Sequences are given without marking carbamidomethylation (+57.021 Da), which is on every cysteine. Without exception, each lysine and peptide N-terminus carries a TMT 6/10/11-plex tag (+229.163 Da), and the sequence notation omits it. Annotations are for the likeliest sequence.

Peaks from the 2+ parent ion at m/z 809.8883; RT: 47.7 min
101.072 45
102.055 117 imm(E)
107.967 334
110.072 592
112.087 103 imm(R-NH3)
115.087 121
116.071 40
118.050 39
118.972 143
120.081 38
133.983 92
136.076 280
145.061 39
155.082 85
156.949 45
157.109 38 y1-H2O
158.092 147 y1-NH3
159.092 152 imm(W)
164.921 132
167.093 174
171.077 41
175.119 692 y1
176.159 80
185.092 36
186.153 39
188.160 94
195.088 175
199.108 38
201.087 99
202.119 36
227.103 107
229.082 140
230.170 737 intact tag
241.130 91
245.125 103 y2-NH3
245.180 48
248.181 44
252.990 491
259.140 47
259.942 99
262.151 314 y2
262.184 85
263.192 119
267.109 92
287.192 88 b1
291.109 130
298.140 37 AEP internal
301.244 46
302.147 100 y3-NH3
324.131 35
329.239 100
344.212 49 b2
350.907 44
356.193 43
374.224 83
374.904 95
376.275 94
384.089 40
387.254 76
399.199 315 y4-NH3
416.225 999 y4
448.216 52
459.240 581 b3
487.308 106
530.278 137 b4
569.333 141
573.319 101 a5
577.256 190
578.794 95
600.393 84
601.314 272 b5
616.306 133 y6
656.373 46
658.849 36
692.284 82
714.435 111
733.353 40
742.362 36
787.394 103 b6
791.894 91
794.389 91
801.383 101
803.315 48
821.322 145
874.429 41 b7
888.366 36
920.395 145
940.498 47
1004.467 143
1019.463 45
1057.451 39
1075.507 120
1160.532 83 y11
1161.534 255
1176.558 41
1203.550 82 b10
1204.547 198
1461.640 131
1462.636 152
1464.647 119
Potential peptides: {"GGDAAWSEAEPGSR": "90%"}
Formula: C65[13C]4H104N19[15N]O25
Theoretical neutral mass: 1617.7586 Da
Intensity explained: 41%
Cleavages seen: 11 of 13
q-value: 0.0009
Source protein: DNA mismatch repair protein Msh6 (Msh6, P54276)
Protein positions: 42-55
Protein's organism: Mus musculus
Measured neutral mass: 1617.762 Da
Residues the ladder does not order: A9-E10, P11-G12

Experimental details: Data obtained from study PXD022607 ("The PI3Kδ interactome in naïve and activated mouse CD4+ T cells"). The biological material was derived from Mus musculus. Recorded for this sample: material: CD4+ T cell blasts; extract: streptavidin affinity purification; mixed: p110δ-AviTag vs control pull-down, unstimulated vs TCR-stimulated. Digested with trypsin. Setup: Q Exactive Plus, HCD.